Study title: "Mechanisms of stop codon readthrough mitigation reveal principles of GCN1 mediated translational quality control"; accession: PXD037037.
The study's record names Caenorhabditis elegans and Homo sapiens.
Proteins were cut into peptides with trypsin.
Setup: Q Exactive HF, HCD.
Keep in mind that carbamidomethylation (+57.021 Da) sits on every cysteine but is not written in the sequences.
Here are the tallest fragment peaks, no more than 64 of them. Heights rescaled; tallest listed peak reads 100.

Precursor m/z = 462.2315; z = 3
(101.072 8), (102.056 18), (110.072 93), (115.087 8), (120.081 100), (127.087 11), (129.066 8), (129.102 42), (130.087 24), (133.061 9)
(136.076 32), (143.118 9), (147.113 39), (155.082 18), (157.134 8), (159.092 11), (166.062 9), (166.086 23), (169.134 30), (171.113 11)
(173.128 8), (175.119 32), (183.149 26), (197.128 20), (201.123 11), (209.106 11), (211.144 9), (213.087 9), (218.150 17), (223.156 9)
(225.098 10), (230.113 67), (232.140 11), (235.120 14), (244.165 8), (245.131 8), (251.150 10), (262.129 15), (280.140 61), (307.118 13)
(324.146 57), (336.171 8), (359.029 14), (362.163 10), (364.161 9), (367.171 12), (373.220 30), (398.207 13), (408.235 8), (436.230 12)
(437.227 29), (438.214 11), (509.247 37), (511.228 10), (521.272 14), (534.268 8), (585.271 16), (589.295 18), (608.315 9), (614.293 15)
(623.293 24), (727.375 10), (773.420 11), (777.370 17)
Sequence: WHIGEPGVAAHPN
Probability: 99%
Other contenders: n/a
PTMs: none; Chemical formula: C63H89N19O17; Error: +3.1 ppm; Matched intensity: 36%; Cleavages seen: 9 of 12; Organism: Caenorhabditis elegans; Measured neutral mass: 1383.673 Da; Order taken from the database: W1-H2, G4-E5, P6-G7
Peak labels:
(101.072 8) (?), (102.056 18) (imm(E)), (110.072 93) (imm(H)), (115.087 8) (?), (120.081 100) (?), (127.087 11) (?), (129.066 8) (?), (129.102 42) (?), (130.087 24) (?), (133.061 9) (y1)
(136.076 32) (?), (143.118 9) (?), (147.113 39) (?), (155.082 18) (?), (157.134 8) (?), (159.092 11) (imm(W)), (166.062 9) (?), (166.086 23) (?), (169.134 30) (?), (171.113 11) (?)
(173.128 8) (?), (175.119 32) (?), (183.149 26) (?), (197.128 20) (?), (201.123 11) (?), (209.106 11) (?), (211.144 9) (?), (213.087 9) (y2-NH3), (218.150 17) (?), (223.156 9) (?)
(225.098 10) (?), (230.113 67) (y2), (232.140 11) (?), (235.120 14) (?), (244.165 8) (?), (245.131 8) (?), (251.150 10) (?), (262.129 15) (?), (280.140 61) (AAH internal), (307.118 13) (?)
(324.146 57) (b2), (336.171 8) (?), (359.029 14) (?), (362.163 10) (?), (364.161 9) (?), (367.171 12) (y3), (373.220 30) (?), (398.207 13) (?), (408.235 8) (?), (436.230 12) (?)
(437.227 29) (b3), (438.214 11) (y4), (509.247 37) (y5), (511.228 10) (?), (521.272 14) (?), (534.268 8) (?), (585.271 16) (?), (589.295 18) (?), (608.315 9) (y6), (614.293 15) (?)
(623.293 24) (b5), (727.375 10) (?), (773.420 11) (?), (777.370 17) (b7)